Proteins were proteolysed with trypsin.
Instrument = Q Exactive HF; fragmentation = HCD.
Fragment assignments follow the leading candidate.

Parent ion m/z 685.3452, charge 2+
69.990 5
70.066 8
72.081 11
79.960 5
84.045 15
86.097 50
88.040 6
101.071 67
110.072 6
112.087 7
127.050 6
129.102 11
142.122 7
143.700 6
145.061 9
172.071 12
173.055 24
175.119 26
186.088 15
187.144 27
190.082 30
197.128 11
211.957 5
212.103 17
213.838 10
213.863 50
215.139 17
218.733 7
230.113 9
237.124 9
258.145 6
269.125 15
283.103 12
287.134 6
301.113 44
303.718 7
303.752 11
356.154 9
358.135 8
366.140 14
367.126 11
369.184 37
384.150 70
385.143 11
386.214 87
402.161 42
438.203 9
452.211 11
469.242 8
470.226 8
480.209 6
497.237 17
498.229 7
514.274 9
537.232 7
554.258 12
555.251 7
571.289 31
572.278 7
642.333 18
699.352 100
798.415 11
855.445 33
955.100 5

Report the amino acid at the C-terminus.
The residue is arginine (R).

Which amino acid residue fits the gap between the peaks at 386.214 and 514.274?
Observed difference: 128.060. Matching residue: glutamine (Q). Residue mass: 128.059.

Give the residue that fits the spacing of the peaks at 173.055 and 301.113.
Gap: 128.058 | Match: glutamine (Q) | Residue mass: 128.059

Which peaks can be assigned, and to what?
175.119 [y1 +R] | 386.214 [y3 +PN] | 514.274 [y4 +Q] | 571.289 [y5 +G] | 642.333 [y6 +A] | 699.352 [y7 +G] | 798.415 [y8 +V] | 855.445 [y9 +G] | 173.055 [b2 +DG] | 301.113 [b3 +Q] | 402.161 [b4 +T] | 369.184 [y3-NH3] | 283.103 [b3-H2O] | 384.150 [b4-H2O] | 497.237 [b5-H2O] | 554.258 [b6-H2O] | 88.040 [a1] | 145.061 [a2] | 186.088 [GQ internal] | 187.144 [TL-CO internal] | 197.128 [TL-H2O internal] | 212.103 [PN internal] | 215.139 [TL internal] | 230.113 [QT internal] | 269.125 [GQT-H2O internal] | 287.134 [GQT internal] | 70.066 [P immonium] | 72.081 [V immonium] | 84.045 [Q-NH3 immonium] | 86.097 [L/I immonium] | 101.071 [Q immonium] | 112.087 [R-NH3 immonium]

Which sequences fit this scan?
DGQTLGVGAGQPNR - firm, 99%

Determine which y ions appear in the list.
y1, y3, y4, y5, y6, y7, y8 and y9.

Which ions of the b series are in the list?
b2, b3 and b4.